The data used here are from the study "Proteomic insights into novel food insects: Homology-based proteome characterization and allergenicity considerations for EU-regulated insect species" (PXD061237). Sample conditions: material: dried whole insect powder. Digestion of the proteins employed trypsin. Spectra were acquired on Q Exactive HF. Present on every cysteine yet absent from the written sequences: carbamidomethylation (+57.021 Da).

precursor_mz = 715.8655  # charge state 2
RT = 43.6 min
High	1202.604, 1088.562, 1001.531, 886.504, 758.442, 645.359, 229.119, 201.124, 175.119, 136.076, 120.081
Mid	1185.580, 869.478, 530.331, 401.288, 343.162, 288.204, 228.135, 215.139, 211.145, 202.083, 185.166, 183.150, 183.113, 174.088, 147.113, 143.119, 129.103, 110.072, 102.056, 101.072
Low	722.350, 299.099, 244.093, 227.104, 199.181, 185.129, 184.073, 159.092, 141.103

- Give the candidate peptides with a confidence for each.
  DLNSDQLDEILR [99%]

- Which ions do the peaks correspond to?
  101.072 [imm. Q] | 102.056 [imm. E] | 174.088 [NS-CO internal] | 175.119 [y1+] | 184.073 [NS-H2O internal] | 201.124 [a2+] | 202.083 [NS internal] | 228.135 [LN internal] | 229.119 [b2+] | 244.093 [DQ internal] | 288.204 [y2+] | 343.162 [b3+] | 401.288 [y3+] | 530.331 [y4+] | 645.359 [y5+] | 758.442 [y6+] | 869.478 [y7-NH3+] | 886.504 [y7+] | 1001.531 [y8+] | 1088.562 [y9+] | 1185.580 [y10-NH3+] | 1202.604 [y10+]

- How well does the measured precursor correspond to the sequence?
  The mass error is +8.1 ppm, as the calculated m/z is 715.8597.

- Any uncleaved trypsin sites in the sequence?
  No missed cleavages.

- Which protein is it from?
  Sodium/potassium-transporting ATPase subunit alpha (W5U4R1, Locusta migratoria), residues 661 to 672 (shared; other genes: 2).

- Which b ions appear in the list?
  b2 and b3.